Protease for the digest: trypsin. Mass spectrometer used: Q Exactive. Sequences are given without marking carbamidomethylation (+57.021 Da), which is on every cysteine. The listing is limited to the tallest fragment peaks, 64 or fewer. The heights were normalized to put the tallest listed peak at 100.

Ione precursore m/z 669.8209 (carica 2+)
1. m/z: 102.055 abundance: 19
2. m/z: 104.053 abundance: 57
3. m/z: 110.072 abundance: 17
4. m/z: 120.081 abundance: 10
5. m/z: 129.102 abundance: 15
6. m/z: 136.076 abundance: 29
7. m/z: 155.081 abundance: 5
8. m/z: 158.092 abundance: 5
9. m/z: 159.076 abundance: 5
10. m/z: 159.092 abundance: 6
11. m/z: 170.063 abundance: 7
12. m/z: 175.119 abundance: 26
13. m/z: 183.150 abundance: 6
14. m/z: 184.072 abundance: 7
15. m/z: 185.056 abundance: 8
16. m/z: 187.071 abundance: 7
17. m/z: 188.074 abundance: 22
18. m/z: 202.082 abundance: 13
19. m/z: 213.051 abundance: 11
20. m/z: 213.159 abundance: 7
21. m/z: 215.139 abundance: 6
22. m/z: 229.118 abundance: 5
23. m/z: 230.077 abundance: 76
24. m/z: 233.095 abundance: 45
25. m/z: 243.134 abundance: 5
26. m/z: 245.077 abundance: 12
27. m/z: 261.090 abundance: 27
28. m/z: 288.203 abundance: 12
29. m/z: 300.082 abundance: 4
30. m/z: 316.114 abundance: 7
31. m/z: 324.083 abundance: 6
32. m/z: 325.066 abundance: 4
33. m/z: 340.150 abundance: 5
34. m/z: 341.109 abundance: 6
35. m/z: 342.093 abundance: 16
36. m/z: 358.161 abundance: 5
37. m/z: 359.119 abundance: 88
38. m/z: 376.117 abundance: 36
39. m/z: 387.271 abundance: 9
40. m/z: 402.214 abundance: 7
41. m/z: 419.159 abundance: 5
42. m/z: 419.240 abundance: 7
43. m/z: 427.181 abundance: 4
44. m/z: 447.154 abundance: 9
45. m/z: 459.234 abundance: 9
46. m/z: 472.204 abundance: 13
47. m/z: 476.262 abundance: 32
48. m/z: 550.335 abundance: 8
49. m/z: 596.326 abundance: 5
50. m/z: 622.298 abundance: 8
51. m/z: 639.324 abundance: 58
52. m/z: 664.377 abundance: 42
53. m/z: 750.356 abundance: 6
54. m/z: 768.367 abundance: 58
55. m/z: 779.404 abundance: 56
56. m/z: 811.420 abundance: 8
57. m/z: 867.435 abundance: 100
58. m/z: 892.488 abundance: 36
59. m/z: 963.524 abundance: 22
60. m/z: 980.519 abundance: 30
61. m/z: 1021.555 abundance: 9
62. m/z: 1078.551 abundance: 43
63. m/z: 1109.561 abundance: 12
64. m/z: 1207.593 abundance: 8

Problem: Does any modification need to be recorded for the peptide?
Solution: No modification to report.

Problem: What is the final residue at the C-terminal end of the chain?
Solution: Arginine, written R.

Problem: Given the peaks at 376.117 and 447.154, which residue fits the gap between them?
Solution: Between the peaks lies a gap of 71.037, matching alanine (A), for which the residue mass is 71.037.

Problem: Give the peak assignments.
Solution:
| m/z | ion |
|---|---|
| 175.119 | y1 |
| 288.203 | y2 |
| 387.271 | y3 |
| 550.335 | y4 |
| 664.377 | y5 |
| 779.404 | y6 |
| 892.488 | y7 |
| 963.524 | y8 |
| 1078.551 | y9 |
| 1207.593 | y10 |
| 261.090 | b2 |
| 376.117 | b3 |
| 447.154 | b4 |
| 158.092 | y1-17 |
| 233.095 | a2 |
| 419.159 | a4 |
| 316.114 | internal-EDA |
| 102.055 | Imm-E |
| 104.053 | Imm-M |
| 136.076 | Imm-Y |

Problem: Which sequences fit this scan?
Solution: MEDALDNYVIR, 99%
Probable co-eluting peptide: NDEIVEYGPFR (2+, m/z 669.82): b2 230.077, b3 359.119, y3 419.240, b4 472.204, y4 476.262, y5 639.324, y6 768.367, y7 867.435, y8 980.519, y9 1109.561